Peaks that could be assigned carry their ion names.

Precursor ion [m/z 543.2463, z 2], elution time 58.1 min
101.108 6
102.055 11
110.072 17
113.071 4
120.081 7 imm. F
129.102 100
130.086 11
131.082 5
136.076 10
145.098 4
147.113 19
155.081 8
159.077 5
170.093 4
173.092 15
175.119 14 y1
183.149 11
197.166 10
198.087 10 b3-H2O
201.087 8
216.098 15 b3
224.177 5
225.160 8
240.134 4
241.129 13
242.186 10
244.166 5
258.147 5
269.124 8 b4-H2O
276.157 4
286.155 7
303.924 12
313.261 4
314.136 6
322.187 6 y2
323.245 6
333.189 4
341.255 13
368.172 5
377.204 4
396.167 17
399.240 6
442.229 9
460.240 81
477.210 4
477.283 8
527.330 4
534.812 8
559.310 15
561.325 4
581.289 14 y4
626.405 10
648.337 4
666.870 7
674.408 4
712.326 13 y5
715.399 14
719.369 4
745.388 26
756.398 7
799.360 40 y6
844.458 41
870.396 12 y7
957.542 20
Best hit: GGTASMC(+57.02)VFR
How sure: very strong, 99%
Molecular formula: C44H72N14O14S2; Intensity explained: 18%; Cleavages seen: 6 of 9; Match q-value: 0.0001; Taxon: Mus musculus
Likely also present: KLVWVPSEK (2+), giving 147.113 [y1] | 242.186 [b2] | 276.157 [y2] | 341.255 [b3] | 460.240 [y4] | 559.310 [y5] | 626.405 [b5] | 745.388 [y6] | 844.458 [y7] | 957.542 [y8]

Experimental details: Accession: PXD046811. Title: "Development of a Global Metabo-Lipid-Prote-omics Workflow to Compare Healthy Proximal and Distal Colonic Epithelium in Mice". Organism: Mus musculus. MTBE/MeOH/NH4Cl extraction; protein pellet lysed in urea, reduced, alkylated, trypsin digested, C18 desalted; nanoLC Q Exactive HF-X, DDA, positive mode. Sample details: genotype: wild type; health: healthy. Digest: trypsin. Run on Q Exactive HF-X, fragmented with HCD.